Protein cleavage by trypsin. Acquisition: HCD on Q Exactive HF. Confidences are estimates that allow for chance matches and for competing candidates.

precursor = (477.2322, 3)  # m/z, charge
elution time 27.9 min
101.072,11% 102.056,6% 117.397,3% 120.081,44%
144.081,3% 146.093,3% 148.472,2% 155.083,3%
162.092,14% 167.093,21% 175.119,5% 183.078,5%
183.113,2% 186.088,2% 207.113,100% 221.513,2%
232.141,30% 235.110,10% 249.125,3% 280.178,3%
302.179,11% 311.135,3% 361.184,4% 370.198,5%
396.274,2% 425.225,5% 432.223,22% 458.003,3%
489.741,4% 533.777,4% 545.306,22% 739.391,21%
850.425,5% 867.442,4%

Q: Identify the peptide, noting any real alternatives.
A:
- SFEAQQH[Carbamidomethyl]LAEGR (confidence 90%)

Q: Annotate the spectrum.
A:
175.119 y1 +R
232.141 y2 +G
361.184 y3 +E
432.223 y4 +A
545.306 y5 +L
739.391 y6 +H[Carbamidomethyl]
370.198 y6++
867.442 y7 +Q
533.777 y9++ +AQ
235.110 b2 +SF
850.425 y7-NH3
425.225 y7-H2O++
489.741 y8-NH3++
207.113 a2
101.072 Q immonium
102.056 E immonium
120.081 F immonium

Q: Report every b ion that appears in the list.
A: b2.

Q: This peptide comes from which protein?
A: Em-like protein GEA6 (EM6, Q02973), residues 29 to 40; it is shared, with other genes numbering 1.